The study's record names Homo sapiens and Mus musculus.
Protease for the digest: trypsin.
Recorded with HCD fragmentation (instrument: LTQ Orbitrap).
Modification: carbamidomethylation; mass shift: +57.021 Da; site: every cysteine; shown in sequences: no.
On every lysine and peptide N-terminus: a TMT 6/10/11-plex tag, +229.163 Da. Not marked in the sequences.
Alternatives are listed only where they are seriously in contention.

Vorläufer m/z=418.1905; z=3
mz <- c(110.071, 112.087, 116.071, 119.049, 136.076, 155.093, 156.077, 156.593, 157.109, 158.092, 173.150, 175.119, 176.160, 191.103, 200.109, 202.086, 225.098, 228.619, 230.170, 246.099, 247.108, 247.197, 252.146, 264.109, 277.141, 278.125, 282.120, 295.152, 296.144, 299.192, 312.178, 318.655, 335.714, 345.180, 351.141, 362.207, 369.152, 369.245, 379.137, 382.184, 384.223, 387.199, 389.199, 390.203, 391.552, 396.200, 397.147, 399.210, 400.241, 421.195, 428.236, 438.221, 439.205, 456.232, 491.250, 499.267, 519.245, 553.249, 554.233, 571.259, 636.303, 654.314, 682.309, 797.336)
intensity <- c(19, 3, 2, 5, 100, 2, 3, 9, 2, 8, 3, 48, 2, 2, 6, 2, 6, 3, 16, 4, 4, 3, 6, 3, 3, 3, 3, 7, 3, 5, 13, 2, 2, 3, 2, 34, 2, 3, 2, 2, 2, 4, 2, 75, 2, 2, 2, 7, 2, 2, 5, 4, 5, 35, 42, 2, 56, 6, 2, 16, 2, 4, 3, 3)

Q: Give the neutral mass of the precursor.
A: 1251.550 Da, obtained as 3 × (m/z − 1.00728).

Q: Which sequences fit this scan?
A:
1. CEYDGSHR (99%)

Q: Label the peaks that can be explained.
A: immonium H 110.071; immonium R-NH3 112.087; immonium Y 136.076; y2²⁺ 156.593; y1-H2O 157.109; y1-NH3 158.092; y1 175.119; y3-H2O²⁺ 191.103; y3²⁺ 200.109; int(SH) 225.098; y4²⁺ 228.619; tag ion 230.170; int(GSH-H2O) 264.109; int(GSH) 282.120; y2-NH3 295.152; y2 312.178; a1 362.207; y3-NH3 382.184; b1 390.203; int(DGSH) 397.147; y3 399.210; y4-H2O 438.221; y4-NH3 439.205; y4 456.232; a2 491.250; b2 519.245; y5-H2O 553.249; y5-NH3 554.233; y5 571.259; a3 654.314; b3 682.309; b4 797.336

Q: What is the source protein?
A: Prolow-density lipoprotein receptor-related protein 1 (LRP1, Q07954, Homo sapiens), residues 2404 to 2411; it is shared, with other genes numbering 1.

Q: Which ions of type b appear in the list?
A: b1, b2, b3 and b4.

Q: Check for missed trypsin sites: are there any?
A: Zero.